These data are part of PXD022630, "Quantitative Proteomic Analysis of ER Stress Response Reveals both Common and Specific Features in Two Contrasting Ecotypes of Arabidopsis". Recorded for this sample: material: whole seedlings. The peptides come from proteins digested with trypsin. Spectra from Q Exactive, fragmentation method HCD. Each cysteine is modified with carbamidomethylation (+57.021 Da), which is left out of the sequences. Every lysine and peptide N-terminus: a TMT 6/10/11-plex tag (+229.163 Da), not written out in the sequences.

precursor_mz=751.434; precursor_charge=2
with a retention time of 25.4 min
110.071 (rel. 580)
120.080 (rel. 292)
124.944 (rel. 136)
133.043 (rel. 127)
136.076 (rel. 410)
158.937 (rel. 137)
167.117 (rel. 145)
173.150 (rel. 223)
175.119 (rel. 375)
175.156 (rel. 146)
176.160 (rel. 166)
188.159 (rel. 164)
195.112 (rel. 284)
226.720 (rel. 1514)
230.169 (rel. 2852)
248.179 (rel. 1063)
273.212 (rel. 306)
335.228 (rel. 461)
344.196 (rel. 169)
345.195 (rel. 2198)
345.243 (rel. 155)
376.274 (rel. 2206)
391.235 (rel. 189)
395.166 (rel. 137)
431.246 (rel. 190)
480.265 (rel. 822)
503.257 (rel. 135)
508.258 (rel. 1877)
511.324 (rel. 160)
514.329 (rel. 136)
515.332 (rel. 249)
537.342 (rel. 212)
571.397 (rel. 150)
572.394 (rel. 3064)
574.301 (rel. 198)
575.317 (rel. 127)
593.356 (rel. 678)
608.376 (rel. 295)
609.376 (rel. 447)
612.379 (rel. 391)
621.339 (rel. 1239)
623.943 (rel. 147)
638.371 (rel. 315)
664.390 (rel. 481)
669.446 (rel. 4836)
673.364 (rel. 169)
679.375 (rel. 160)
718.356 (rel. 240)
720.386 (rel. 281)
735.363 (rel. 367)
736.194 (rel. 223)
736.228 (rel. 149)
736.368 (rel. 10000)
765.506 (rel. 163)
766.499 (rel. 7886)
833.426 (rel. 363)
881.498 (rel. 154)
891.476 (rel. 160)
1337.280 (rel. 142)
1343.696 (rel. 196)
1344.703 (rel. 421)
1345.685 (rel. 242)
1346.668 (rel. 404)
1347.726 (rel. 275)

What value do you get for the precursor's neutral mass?
That works out to 1500.853 Da: (m/z − 1.00728) × 2.

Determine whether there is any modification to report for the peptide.
No modifications to list.

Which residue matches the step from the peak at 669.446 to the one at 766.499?
Subtraction gives 97.053, which matches the residue mass of proline (P) (97.053).

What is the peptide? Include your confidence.
DYLDPPPVK [0.99]

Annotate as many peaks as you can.
m/z 736.368: b_4
m/z 766.499: y_5
m/z 669.446: y_4
m/z 572.394: y_3
m/z 230.169: whole tag
m/z 376.274: y_1
m/z 345.195: b_1
m/z 508.258: b_2
m/z 621.339: b_3
m/z 480.265: a_2
m/z 335.228: y_4²⁺
m/z 136.076: immonium Y
m/z 833.426: b_5
m/z 195.112: internal-PP
m/z 718.356: b_4-H2O
m/z 391.235: internal-PPPV
m/z 167.117: internal-PP-CO

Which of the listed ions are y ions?
y1, y3, y4 and y5.

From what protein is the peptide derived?
Probable aquaporin PIP2-6 (PIP2-6, Q9ZV07), residues 16 to 24 (other genes whose proteins hold it: 2).